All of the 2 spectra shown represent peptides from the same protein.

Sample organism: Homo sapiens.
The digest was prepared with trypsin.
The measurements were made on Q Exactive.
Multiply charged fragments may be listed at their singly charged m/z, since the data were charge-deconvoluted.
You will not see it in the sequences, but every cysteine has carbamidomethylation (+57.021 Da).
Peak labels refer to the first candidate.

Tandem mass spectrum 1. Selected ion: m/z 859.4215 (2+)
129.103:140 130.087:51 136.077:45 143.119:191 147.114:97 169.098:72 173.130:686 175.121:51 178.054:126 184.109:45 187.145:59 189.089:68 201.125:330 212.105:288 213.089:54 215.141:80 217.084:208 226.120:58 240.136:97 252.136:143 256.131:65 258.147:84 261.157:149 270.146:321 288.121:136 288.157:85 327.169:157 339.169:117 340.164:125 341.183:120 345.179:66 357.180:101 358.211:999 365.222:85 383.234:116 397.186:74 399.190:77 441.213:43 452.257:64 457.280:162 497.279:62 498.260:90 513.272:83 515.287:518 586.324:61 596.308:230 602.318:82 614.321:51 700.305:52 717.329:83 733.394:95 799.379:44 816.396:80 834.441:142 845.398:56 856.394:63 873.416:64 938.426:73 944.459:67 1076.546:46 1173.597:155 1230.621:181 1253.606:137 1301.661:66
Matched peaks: 147.11 = y1 +K; 261.16 = y2 +N; 358.21 = y3 +P; 457.28 = y4 +V; 586.32 = y5 +E; 733.39 = y6 +F; 834.44 = y7 +T; 1076.55 = y9 +NQ; 1173.60 = y10 +P; 1230.62 = y11 +G; 1301.66 = y12 +A; 201.13 = b2 +TV; 288.16 = b3 +S; 129.10 = y1-H2O; 130.09 = y1-NH3; 341.18 = y3-NH3; 270.15 = b3-H2O; 399.19 = b4-H2O; 173.13 = a2; 184.11 = int PN-CO; 189.09 = int SE-CO; 212.11 = int PN; 217.08 = int SE; 226.12 = int AGP; 288.12 = int SEA; 340.16 = int PNQ; 397.19 = int GPNQ; 441.21 = int PNQT; 717.33 = int PNQTFE
Match: TVSEAGPNQTFEVPNK (firm)

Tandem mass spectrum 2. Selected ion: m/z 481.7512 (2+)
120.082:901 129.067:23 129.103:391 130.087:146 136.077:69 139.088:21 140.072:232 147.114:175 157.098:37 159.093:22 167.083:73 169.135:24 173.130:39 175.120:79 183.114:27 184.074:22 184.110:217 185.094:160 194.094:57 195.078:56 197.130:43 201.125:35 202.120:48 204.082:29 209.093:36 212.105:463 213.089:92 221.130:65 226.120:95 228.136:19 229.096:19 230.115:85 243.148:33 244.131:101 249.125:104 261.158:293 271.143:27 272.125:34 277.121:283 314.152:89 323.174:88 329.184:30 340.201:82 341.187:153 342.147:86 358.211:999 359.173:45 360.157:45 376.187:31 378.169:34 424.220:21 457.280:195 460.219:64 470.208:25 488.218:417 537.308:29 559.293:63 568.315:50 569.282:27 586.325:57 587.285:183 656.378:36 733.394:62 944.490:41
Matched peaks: 147.11 = y1 +K; 261.16 = y2 +N; 358.21 = y3 +P; 457.28 = y4 +V; 586.33 = y5 +E; 733.39 = y6 +F; 230.12 = b2 +QT; 129.10 = y1-H2O; 130.09 = y1-NH3; 243.15 = y2-H2O; 244.13 = y2-NH3; 340.20 = y3-H2O; 341.19 = y3-NH3; 568.32 = y5-H2O; 212.11 = b2-H2O; 213.09 = b2-NH3; 359.17 = b3-H2O; 360.16 = b3-NH3; 488.22 = b4-H2O; 587.29 = b5-H2O; 202.12 = a2; 169.14 = int VP-CO; 197.13 = int VP; 221.13 = int TF-CO; 249.13 = int TF; 277.12 = int FE; 376.19 = int FEV; 378.17 = int TFE; 120.08 = imm F
Match: QTFEVPNK (firm)

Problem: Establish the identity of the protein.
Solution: Gamma-interferon-inducible protein 16 (IFI16, Q16666).

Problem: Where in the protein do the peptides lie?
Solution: TVSEAGPNQTFEVPNK (278-293), QTFEVPNK (286-293).

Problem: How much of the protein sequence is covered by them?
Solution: The covered part amounts to 16 of 785 residues (2%).